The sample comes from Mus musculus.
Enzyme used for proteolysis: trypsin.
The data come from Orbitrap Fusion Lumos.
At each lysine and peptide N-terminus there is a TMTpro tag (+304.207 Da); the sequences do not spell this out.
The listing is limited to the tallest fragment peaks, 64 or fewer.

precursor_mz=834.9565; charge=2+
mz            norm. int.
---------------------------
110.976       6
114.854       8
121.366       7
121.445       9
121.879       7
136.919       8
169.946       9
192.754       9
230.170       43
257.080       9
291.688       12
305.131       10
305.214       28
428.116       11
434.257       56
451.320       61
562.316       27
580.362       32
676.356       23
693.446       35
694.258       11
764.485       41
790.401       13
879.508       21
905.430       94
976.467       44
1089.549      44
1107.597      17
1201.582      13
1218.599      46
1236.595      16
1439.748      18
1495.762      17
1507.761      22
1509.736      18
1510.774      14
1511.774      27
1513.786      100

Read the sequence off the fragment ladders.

The precursor has m/z 834.9565 and charge 2+, which gives a neutral mass of 1667.898 Da.

y ladder (C-terminus first), start = water + proton (19.018):
y1 451.320: +432.302 = K(+304.21)
y2 580.362: +129.042 = E
y3 693.446: +113.084 = L/I
y4 764.485: +71.039 = A
y5 879.508: +115.023 = D
y7 1107.597: +228.089 = a gap that could be M + P, or N + N
The last y ion falls 561.31 short of MH+, which corresponds to a gap that could be A + W, or E + Q, after taking off the terminal +304.21

From a start of one proton (1.007), the b ions read from the N-terminal end:
b1 434.257: +433.250 = E with the terminal +304.21
b2 562.316: +128.059 = Q
b3 676.356: +114.040 = N
b4 790.401: +114.045 = N
b5 905.430: +115.029 = D
b6 976.467: +71.037 = A
b7 1089.549: +113.082 = L/I
b8 1218.599: +129.050 = E
From the end of the b ladder to the whole peptide (MH+, less water): 432.30 = K(+304.21)

Matched to EQNNDALEK, 1667.898 Da calc. Caveat: nothing in these steps tells L from I.

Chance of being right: 99%
Labelled peaks:
905.430  b5
451.320  y1
434.257  b1
1218.599  b8
1089.549  b7
976.467  b6
764.485  y4
693.446  y3
580.362  y2
305.214  tag ion
562.316  b2
676.356  b3
879.508  y5
1107.597  y7
790.401  b4